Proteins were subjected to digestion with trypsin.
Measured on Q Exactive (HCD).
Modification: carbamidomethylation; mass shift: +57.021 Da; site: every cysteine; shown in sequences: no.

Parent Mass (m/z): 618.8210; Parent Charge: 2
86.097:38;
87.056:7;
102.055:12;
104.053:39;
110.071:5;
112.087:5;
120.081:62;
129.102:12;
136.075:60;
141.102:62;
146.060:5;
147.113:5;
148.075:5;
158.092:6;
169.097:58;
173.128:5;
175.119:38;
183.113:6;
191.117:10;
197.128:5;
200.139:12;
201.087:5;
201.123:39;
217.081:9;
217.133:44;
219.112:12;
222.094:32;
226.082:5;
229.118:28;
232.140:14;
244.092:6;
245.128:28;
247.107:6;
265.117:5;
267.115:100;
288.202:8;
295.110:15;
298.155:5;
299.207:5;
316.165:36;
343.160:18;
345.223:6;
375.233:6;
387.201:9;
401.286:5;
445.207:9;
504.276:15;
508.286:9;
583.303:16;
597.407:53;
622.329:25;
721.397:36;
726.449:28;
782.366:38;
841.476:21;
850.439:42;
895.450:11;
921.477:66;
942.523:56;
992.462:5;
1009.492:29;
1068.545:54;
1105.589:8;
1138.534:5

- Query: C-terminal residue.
  Arginine, symbol R.

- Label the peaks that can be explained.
  y1 +R at 175.119 | y2 +G at 232.140 | y3 +I at 345.223 | y4 +Y at 508.286 | y5 +N at 622.329 | y6 +V at 721.397 | y7 +E at 850.439 | y8 +A at 921.477 | y9 +F at 1068.545 | y10^2+ +P at 583.303 | b2 +AP at 169.097 | b3 +F at 316.165 | b4 +A at 387.201 | y1-NH3 at 158.092 | b3-H2O at 298.155 | a2 at 141.102 | int FA-CO at 191.117 | int AE at 201.087 | int EV-CO at 201.123 | int PF-CO at 217.133 | int FA at 219.112 | int EV at 229.118 | int PF at 245.128 | int EVN at 343.160 | int PFAE at 445.207 | imm(L/I) at 86.097 | imm(N) at 87.056 | imm(E) at 102.055 | imm(R-NH3) at 112.087 | imm(F) at 120.081 | imm(Y) at 136.075

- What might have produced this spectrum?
  APFAEVNYIGR, confident

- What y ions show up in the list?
  y1, y2, y3, y4, y5, y6, y7, y8, y9 and y10.

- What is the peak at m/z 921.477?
  m/z 921.477 is y8: the last 8 residues (AEVNYIGR), charge 1+.

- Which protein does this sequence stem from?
  Methylthioribose-1-phosphate isomerase (gcn, B5Y9H1, Coprothermobacter proteolyticus), residues 331 to 341.